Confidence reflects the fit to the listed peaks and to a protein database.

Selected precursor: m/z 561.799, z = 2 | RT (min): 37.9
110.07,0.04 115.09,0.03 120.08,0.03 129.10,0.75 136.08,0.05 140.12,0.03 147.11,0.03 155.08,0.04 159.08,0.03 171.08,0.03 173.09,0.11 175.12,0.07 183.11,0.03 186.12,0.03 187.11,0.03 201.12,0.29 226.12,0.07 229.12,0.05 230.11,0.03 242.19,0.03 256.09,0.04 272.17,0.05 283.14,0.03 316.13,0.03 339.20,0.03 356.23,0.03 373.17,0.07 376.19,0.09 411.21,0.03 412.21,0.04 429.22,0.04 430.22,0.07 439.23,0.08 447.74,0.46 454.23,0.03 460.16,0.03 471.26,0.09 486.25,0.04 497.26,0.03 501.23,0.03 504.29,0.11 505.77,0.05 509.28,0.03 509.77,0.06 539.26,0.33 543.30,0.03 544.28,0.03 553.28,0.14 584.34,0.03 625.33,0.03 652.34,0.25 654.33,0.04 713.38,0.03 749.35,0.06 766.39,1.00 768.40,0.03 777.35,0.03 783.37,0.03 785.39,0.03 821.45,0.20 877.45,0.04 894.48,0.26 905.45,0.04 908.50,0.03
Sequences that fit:
  DIKNIYSNR | 0.99
Elemental formula: C48H79N15O16; Calculated monoisotopic mass: 1121.5829 Da; Explained intensity: 58%; Bonds covered: 7 of 8; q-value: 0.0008; From protein: Lebercilin (LCA5, Q86VQ0); Species: Homo sapiens; Measured neutral mass: 1121.583 Da
Identified fragments:
175.12	y1
376.19	y3
539.26	y4
652.34	y5
766.39	y6
894.48	y7
447.74	y7(2+)
504.29	y8(2+)
229.12	b2
471.26	b4
584.34	b5
749.35	y6-NH3
877.45	y7-NH3
439.23	y7-NH3(2+)
339.20	b3-H2O
454.23	b4-NH3
201.12	a2
553.28	precursor-NH3(2+)
242.19	internal IK
356.23	internal IKN
136.08	imm Y

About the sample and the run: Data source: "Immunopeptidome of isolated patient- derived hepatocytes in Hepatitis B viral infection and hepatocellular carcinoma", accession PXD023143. The biological material was derived from Homo sapiens. Conditions of this sample: extract: HLA-I bound peptides (immunoprecipitation). No protease step here; the peptides were measured undigested. MS/MS on Orbitrap Fusion Lumos, fragmentation by HCD.